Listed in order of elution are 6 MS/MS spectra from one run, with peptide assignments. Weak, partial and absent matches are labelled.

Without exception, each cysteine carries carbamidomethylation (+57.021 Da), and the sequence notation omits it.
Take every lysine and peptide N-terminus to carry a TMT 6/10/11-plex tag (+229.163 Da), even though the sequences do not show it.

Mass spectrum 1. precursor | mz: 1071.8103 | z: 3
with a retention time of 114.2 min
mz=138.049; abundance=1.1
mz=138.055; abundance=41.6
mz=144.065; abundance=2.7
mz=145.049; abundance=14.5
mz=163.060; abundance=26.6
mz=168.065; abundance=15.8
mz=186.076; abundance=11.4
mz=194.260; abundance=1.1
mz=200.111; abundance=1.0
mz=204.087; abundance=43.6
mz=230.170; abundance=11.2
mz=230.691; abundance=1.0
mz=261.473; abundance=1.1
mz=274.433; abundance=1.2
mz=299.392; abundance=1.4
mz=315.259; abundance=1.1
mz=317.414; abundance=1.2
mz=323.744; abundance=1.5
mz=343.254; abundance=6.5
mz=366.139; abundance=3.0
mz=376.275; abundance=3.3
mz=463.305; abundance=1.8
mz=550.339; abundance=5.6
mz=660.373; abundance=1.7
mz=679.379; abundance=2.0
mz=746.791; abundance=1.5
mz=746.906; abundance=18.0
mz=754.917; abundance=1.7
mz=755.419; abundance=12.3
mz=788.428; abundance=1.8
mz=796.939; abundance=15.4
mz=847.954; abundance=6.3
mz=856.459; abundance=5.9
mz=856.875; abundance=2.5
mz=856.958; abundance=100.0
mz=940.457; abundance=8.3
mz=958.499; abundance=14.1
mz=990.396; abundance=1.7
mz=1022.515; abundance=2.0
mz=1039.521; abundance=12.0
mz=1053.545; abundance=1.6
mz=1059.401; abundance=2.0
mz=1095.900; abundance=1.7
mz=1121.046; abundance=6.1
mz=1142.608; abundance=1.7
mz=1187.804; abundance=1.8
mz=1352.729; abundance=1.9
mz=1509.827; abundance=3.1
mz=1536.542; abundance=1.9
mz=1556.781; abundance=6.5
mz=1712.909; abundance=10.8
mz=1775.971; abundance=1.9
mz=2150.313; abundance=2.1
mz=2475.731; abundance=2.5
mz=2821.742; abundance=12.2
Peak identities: 376.275 -> y1 +K | 463.305 -> y2 +S | 550.339 -> y3 +S | 679.379 -> y4 +E | 940.457 -> y6 +TC | 1053.545 -> y7 +I | 343.254 -> b1 +L | 315.259 -> a1 | 138.055 -> HexNAc fragment | 144.065 -> HexNAc fragment | 168.065 -> HexNAc-2H2O | 186.076 -> HexNAc-H2O | 204.087 -> HexNAc | 366.139 -> HexHexNAc | 755.419 -> Y0^2+ | 856.958 -> Y1^2+ | 958.499 -> Y2^2+ | 1039.521 -> Y3^2+ | 1509.827 -> Y0 | 1712.909 -> Y1 | 230.170 -> intact tag
ID: LN[+1702.5813]ITCESSK via the M+1 peak
P(correct): 0.90

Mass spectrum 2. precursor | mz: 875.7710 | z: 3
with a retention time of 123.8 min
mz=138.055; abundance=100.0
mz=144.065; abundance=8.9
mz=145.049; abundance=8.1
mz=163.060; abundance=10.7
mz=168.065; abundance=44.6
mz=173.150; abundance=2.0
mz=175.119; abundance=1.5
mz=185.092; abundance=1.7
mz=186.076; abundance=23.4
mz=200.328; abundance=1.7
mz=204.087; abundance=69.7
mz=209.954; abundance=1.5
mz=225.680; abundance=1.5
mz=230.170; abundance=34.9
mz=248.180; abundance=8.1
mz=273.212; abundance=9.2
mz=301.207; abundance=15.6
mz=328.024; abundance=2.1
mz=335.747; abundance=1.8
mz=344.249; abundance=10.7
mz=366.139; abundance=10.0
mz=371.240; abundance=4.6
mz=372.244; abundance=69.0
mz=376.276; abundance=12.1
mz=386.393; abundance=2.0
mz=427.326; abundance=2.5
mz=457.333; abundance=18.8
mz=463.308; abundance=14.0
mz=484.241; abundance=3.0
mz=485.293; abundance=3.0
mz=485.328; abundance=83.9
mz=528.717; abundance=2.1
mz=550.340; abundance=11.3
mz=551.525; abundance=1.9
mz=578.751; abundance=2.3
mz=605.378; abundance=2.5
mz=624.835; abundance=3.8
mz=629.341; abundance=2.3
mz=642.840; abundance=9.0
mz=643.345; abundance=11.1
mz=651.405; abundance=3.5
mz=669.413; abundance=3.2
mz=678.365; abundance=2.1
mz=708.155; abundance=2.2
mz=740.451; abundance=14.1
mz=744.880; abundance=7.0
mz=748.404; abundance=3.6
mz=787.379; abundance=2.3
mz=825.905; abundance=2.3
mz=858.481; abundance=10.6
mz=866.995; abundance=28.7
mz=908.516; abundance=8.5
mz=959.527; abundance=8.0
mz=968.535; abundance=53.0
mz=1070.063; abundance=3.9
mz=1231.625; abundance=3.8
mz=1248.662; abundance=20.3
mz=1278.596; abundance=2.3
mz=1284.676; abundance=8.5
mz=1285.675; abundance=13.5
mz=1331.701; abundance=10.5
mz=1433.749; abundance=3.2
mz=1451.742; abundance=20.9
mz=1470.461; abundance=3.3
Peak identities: 376.276 -> y1 +K | 463.308 -> y2 +S | 550.340 -> y3 +S | 1248.662 -> y10 | 624.835 -> y10^2+ | 301.207 -> b1 +A | 372.244 -> b2 +A | 485.328 -> b3 +I | 669.413 -> b5 +PS | 740.451 -> b6 +A | 748.404 -> y5-NH3 | 651.405 -> b5-H2O | 273.212 -> a1 | 344.249 -> a2 | 457.333 -> a3 | 138.055 -> HexNAc fragment | 144.065 -> HexNAc fragment | 168.065 -> HexNAc-2H2O | 186.076 -> HexNAc-H2O | 204.087 -> HexNAc | 366.139 -> HexHexNAc | 866.995 -> Y0^2+ | 968.535 -> Y1^2+ | 185.092 -> int(PS) | 484.241 -> int(PSALD) | 230.170 -> intact tag
ID: AAIPSALDTN[+892.3172]SSK
P(correct): 0.90

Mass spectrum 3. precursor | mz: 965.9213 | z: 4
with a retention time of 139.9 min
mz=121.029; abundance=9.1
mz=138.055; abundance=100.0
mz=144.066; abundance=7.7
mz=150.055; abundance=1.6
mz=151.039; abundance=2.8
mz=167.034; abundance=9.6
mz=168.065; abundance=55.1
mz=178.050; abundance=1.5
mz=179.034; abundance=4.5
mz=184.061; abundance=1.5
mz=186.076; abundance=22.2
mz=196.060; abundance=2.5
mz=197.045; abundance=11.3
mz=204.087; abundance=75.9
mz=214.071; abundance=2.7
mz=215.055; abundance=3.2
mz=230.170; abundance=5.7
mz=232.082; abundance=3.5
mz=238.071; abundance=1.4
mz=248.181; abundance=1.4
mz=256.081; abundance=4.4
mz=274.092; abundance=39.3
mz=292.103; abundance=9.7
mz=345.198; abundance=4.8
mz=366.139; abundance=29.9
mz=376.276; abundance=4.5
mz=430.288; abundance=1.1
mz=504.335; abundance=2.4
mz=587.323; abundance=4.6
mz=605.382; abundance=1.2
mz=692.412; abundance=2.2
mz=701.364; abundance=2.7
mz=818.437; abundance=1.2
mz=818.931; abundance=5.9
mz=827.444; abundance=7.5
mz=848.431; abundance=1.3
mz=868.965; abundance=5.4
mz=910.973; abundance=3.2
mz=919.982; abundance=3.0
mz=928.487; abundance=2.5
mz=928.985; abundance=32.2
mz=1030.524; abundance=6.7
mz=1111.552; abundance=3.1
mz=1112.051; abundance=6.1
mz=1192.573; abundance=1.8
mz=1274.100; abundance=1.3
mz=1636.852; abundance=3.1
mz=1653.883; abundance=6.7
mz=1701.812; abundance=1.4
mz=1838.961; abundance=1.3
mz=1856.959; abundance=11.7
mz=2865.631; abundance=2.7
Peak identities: 376.276 -> y1 +K | 504.335 -> y2 +Q | 605.382 -> y3 +T | 692.412 -> y4 +S | 345.198 -> b1 +D | 587.323 -> b3 +IE | 701.364 -> b4 +N | 848.431 -> b5 +F | 430.288 -> a2 | 138.055 -> HexNAc fragment | 144.066 -> HexNAc fragment | 168.065 -> HexNAc-2H2O | 186.076 -> HexNAc-H2O | 204.087 -> HexNAc | 274.092 -> NeuAc-H2O | 292.103 -> NeuAc | 366.139 -> HexHexNAc | 827.444 -> Y0^2+ | 928.985 -> Y1^2+ | 1030.524 -> Y2^2+ | 1111.552 -> Y3^2+ | 1192.573 -> Y4^2+ | 1653.883 -> Y0 | 1856.959 -> Y1 | 230.170 -> intact tag | 1112.051 -> Y3^2+ isotope
ID: DIENFN[+2204.7724]STQK via the M+2 peak
P(correct): 0.90

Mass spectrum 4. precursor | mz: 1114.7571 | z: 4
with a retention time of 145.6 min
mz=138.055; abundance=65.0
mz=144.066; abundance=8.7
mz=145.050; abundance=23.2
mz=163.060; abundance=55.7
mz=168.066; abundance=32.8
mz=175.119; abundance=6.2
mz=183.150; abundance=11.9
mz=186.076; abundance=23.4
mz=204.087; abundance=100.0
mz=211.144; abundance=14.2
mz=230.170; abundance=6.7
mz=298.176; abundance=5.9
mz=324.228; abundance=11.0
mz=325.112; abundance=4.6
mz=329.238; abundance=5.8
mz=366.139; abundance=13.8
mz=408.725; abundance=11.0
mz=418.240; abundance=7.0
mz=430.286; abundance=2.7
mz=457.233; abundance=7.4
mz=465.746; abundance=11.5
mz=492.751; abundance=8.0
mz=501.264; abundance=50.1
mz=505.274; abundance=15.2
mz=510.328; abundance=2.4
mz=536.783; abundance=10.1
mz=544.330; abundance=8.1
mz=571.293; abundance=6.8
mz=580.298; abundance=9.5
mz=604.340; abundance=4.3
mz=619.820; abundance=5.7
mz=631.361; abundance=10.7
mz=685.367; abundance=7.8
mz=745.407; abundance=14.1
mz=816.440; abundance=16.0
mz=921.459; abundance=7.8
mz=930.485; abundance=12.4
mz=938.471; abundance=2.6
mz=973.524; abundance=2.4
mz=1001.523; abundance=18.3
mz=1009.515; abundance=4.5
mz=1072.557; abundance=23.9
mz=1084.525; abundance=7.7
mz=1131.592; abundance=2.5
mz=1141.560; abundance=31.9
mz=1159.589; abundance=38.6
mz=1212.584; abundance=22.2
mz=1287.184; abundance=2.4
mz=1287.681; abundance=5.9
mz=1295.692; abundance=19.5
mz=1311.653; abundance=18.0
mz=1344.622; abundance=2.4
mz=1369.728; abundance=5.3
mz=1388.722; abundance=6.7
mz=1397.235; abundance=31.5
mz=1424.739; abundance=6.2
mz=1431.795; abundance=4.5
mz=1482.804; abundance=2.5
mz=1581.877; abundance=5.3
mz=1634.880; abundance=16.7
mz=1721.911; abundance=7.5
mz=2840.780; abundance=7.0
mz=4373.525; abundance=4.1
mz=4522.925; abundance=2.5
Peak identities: 175.119 -> y1 +R | 418.240 -> y4 +GSV | 505.274 -> y5 +S | 604.340 -> y6 +V | 938.471 -> y9 +GYN | 1009.515 -> y10 +A | 1431.795 -> y14 | 329.238 -> b1 +V | 430.286 -> b2 +T | 544.330 -> b3 +N | 631.361 -> b4 +S | 745.407 -> b5 +N | 816.440 -> b6 +A | 930.485 -> b7 +N | 1001.523 -> b8 +A | 1072.557 -> b9 +A | 1159.589 -> b10 +S | 1369.728 -> b12 +PL | 1482.804 -> b13 +I | 1581.877 -> b14 +V | 973.524 -> a8 | 1131.592 -> a10 | 138.055 -> HexNAc fragment | 144.066 -> HexNAc fragment | 168.066 -> HexNAc-2H2O | 186.076 -> HexNAc-H2O | 204.087 -> HexNAc | 366.139 -> HexHexNAc | 1295.692 -> Y0^2+ | 1397.235 -> Y1^2+ | 183.150 -> int(PL-CO) | 211.144 -> int(PL) | 298.176 -> int(SPL) | 324.228 -> int(PLI) | 230.170 -> intact tag
ID: VTNSNANAASPLIVAGYN[+1864.6342]VSGSVR via the M+1 peak
P(correct): 0.90

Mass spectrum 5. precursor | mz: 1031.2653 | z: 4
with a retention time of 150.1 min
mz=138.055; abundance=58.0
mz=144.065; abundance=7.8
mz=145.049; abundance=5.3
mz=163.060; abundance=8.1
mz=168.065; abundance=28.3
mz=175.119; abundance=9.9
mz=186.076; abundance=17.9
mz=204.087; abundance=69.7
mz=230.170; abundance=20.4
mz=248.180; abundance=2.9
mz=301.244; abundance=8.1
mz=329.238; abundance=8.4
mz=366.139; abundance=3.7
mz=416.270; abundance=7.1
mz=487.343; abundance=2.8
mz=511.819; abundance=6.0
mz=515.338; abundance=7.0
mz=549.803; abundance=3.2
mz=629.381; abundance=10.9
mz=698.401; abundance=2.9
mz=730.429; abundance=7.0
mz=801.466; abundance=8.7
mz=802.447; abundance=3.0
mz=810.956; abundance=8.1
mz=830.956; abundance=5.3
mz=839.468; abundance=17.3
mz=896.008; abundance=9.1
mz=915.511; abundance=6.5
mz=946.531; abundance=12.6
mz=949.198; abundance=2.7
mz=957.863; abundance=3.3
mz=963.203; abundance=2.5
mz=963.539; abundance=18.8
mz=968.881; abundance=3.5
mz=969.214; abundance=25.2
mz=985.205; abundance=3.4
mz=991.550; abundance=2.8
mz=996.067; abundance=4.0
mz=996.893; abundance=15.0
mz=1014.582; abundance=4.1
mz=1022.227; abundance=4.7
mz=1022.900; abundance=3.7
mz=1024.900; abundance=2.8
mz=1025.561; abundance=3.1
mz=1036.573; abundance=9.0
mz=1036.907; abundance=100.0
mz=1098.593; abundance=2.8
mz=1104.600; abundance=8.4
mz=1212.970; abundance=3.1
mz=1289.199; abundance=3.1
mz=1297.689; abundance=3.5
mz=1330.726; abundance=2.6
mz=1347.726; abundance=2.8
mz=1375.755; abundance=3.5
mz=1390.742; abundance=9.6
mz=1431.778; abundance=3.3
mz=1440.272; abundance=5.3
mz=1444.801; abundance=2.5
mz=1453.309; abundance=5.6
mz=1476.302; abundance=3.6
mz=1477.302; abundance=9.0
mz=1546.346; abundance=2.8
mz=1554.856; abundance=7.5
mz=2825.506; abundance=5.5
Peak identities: no assignments
ID: none found

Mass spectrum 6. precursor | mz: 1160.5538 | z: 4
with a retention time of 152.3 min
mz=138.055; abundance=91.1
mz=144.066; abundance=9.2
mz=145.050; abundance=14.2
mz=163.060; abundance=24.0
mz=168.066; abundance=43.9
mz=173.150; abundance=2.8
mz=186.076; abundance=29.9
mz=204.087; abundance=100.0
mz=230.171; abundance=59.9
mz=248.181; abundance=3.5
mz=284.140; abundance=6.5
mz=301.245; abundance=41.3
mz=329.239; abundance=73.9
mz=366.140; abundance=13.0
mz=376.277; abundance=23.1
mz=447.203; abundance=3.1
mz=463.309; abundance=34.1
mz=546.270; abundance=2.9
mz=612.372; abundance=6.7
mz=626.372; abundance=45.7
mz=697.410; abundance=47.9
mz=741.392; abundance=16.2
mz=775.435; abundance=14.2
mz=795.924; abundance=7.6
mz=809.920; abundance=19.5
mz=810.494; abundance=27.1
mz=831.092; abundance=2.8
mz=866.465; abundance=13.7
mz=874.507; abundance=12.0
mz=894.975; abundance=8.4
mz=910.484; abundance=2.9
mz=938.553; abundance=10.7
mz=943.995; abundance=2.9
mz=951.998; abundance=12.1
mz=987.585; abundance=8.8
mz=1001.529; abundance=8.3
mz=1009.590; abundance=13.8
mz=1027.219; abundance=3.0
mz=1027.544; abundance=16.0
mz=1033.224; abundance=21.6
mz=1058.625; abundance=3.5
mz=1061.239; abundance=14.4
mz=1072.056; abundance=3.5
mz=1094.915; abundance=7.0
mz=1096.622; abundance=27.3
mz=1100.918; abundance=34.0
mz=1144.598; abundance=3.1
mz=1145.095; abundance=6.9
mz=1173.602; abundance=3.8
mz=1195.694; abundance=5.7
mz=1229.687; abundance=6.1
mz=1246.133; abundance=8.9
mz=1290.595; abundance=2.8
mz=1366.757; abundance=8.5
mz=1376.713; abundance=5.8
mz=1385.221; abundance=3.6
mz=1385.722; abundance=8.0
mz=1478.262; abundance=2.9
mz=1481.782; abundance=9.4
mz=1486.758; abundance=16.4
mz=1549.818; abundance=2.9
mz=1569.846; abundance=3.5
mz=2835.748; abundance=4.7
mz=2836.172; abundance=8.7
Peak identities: 376.277 -> y1 +K | 463.309 -> y2 +S | 626.372 -> y3 +Y | 697.410 -> y4 +A | 810.494 -> y5 +I | 938.553 -> y6 +Q | 1009.590 -> y7 +A | 1096.622 -> y8 +S | 1195.694 -> y9 +V | 1385.221 -> y23^2+ | 329.239 -> b1 +V | 612.372 -> b3 +PW | 775.435 -> b4 +Y | 874.507 -> b5 +V | 987.585 -> b6 +L | 1058.625 -> b7 +A | 1229.687 -> b9 +GN | 1366.757 -> b10 +H | 1481.782 -> b11 +D | 741.392 -> b11^2+ | 809.920 -> b12^2+ +H | 866.465 -> b13^2+ +L | 894.975 -> b14^2+ +G | 951.998 -> b15^2+ +N | 1001.529 -> b16^2+ +V | 1144.598 -> b19^2+ +SAQ | 1376.713 -> y23-NH3^2+ | 1072.056 -> b18-NH3^2+ | 301.245 -> a1 | 138.055 -> HexNAc fragment | 144.066 -> HexNAc fragment | 168.066 -> HexNAc-2H2O | 186.076 -> HexNAc-H2O | 204.087 -> HexNAc | 366.140 -> HexHexNAc | 1033.224 -> Y0^3+ | 1100.918 -> Y1^3+ | 284.140 -> int(PW) | 447.203 -> int(PWY) | 546.270 -> int(PWYV) | 230.171 -> intact tag | 1145.095 -> b19^2+ isotope | 1385.722 -> y23^2+ isotope
ID: VPWYVLAGNHDHLGN[+1540.5285]VSAQIAYSK via the M+1 peak
P(correct): 0.90

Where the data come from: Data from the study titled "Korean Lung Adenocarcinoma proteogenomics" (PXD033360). Source organism: Homo sapiens. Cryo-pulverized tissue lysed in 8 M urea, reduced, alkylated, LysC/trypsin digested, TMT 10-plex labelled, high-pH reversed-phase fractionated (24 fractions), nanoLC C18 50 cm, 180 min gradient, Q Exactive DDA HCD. Conditions of this sample: material: lung tissue; clinical group: never-smoker lung adenocarcinoma without EGFR or ALK alteration; extract: tryptic peptides, high-pH reversed-phase fraction, global proteome; fraction: 20. The protein sample was treated with trypsin for digestion. Instrument: Q Exactive; fragmentation: HCD.